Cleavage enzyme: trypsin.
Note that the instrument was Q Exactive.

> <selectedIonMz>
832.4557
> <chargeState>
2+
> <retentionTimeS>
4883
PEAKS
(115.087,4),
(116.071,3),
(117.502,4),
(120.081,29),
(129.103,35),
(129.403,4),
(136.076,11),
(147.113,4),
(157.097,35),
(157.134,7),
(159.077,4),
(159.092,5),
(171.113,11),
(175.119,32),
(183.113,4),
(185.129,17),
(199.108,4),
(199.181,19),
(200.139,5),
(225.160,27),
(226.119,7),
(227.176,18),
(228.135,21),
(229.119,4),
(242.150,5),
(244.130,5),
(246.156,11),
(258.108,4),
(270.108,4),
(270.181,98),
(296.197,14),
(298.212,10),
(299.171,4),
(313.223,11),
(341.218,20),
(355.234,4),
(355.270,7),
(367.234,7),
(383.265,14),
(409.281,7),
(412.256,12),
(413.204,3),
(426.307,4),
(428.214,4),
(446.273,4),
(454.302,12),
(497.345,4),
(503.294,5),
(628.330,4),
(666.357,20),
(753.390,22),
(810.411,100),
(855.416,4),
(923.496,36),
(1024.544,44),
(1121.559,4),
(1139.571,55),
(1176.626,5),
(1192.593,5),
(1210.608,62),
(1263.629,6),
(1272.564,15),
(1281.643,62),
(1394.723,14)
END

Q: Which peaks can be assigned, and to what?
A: 129.103: a2; 136.076: Y immonium; 157.097: b2; 157.134: internal LA-CO; 171.113: internal LG; 175.119: y1; 185.129: internal LA; 199.181: internal LL-CO; 227.176: internal LL; 246.156: y2; 258.108: internal AAD; 270.181: b3; 298.212: internal LLA; 355.270: a4; 383.265: b4; 426.307: a5; 446.273: y4; 454.302: b5; 503.294: y5; 666.357: y6; 753.390: y7; 810.411: y8; 923.496: y9; 1024.544: y10; 1121.559: y11-H2O; 1139.571: y11; 1192.593: y12-H2O; 1210.608: y12; 1263.629: y13-H2O; 1281.643: y13; 1394.723: y14

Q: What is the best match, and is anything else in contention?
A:
* GVLLAADTLGSYGSLAR: 99%

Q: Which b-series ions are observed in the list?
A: b2, b3, b4 and b5.

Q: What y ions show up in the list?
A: y1, y2, y4, y5, y6, y7, y8, y9, y10, y11, y12, y13 and y14.